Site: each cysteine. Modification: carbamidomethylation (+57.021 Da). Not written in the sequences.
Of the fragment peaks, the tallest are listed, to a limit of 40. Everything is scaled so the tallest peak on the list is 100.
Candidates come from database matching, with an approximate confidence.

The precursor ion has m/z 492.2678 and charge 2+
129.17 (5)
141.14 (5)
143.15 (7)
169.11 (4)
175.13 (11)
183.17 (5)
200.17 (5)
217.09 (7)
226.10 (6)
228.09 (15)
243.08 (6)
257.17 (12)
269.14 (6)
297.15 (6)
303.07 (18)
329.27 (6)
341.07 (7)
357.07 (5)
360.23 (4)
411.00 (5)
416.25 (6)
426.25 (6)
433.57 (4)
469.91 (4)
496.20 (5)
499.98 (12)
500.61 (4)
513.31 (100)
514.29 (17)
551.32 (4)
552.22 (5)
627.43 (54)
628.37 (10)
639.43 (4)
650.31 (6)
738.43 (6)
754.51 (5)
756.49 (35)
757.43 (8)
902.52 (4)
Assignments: 175.13 y1 +R, 303.07 y3 +GA, 416.25 y4 +L, 513.31 y5 +P, 257.17 y5^2+, 627.43 y6 +N, 756.49 y7 +E, 228.09 b3 +GGI, 357.07 b4 +E, 496.20 y5-17, 551.32 b6-17, 200.17 a3, 329.27 a4, 514.29 y5 13C, 628.37 y6 13C, 757.43 y7 13C
ID: GGIENPLGAR
How sure: very strong, 99%
Runners-up: none close
Formula: C41H70N14O14
Calculated mass: 982.5196 Da
Precursor error: +1.5 ppm
Share of listed intensity explained: 70%
Cleavages seen: 6 of 9
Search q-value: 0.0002
Observed mass: 982.521 Da
Order taken from the database: G1-I3, G8-A9

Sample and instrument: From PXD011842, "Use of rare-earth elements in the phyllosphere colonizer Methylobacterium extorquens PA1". Species sampled: Methylorubrum extorquens PA1. Sample details: strain: PA1; material: bacterial cells. Digestion protease: trypsin. The mass spectrometer used was Orbitrap Fusion, with HCD as the fragmentation method. Fragment tolerance: 0.5 m/z.